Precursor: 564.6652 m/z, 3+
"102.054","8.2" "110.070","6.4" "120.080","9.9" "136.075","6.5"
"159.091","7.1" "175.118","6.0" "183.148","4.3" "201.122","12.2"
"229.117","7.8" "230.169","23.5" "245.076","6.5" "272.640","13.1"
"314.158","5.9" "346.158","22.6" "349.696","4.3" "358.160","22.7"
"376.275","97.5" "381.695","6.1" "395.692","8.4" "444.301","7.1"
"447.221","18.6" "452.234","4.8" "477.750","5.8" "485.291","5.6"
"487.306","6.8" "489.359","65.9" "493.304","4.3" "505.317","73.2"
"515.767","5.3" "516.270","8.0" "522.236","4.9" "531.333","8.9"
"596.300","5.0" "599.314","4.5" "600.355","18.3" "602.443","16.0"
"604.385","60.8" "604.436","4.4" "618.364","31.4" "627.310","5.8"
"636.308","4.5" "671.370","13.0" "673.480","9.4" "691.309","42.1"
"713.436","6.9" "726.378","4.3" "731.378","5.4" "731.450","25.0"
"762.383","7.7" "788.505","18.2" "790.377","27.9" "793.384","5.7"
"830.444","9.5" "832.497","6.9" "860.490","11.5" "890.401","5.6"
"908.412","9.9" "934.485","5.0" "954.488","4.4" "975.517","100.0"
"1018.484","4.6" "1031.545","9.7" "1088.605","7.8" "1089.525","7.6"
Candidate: (+229.16)-TISSLEDIVEK(+229.16)
How sure: secure, 99%
Modifications: a TMT 6/10/11-plex tag on the N-terminus and a TMT 6/10/11-plex tag on K11 | Chemical formula: C69[13C]8H132N14[15N]2O25 | Calculated mass: 1690.9759 Da | Share of listed intensity explained: 54% | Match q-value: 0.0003 | Species: Felis catus
Peak assignments:
m/z 376.275: y1
m/z 505.317: y2
m/z 604.385: y3
m/z 832.497: y5
m/z 444.301: b2
m/z 531.333: b3
m/z 618.364: b4
m/z 731.450: b5
m/z 860.490: b6
m/z 975.517: b7
m/z 1088.605: b8
m/z 487.306: y2-H2O
m/z 600.355: b4-H2O
m/z 713.436: b5-H2O
m/z 201.122: int IS
m/z 229.117: int DI
m/z 245.076: int ED
m/z 358.160: int LED
m/z 102.054: imm. E
m/z 230.169: cleaved tag

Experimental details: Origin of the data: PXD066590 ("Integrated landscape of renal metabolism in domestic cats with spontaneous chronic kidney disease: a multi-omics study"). Sample: Felis catus. Conditions of this sample: material: kidney cortex. Protease for the digest: trypsin. Spectra were acquired on Orbitrap Fusion Lumos.